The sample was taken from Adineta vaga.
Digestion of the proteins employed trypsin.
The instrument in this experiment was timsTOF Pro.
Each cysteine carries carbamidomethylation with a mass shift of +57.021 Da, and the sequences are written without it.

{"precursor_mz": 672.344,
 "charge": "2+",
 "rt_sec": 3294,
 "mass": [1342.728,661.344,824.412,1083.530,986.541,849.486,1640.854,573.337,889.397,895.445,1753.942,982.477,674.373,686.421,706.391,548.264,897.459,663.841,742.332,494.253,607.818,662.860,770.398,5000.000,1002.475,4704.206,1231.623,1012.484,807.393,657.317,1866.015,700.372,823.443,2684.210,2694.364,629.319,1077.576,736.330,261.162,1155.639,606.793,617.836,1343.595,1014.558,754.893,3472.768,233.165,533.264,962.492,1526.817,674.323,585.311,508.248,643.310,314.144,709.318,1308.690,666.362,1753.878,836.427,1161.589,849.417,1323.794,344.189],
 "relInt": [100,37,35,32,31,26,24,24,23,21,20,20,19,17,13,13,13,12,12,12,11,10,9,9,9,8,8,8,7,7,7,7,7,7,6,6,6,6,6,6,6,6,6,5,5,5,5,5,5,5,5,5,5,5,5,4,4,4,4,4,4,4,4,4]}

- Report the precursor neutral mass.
  Neutral mass: 1342.673 Da; formula: (m/z − 1.00728) × 2.

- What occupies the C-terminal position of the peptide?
  Arginine, i.e. R.

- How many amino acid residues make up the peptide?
  11 amino acid residues.

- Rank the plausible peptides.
    LFTSAYLQMNR | 99%

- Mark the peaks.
  233.165 a2 | 261.162 b2 | 533.264 y9-18(2+) | 548.264 y4 | 606.793 y10-18(2+) | 661.344 y5 | 663.841 parent-17(2+) | 807.393 y6-17 | 824.412 y6 | 895.445 y7 | 982.477 y8 | 1083.530 y9

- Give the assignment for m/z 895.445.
  The peak at m/z 895.445 comes from y7, that is, the last 7 residues (AYLQMNR), charge 1+.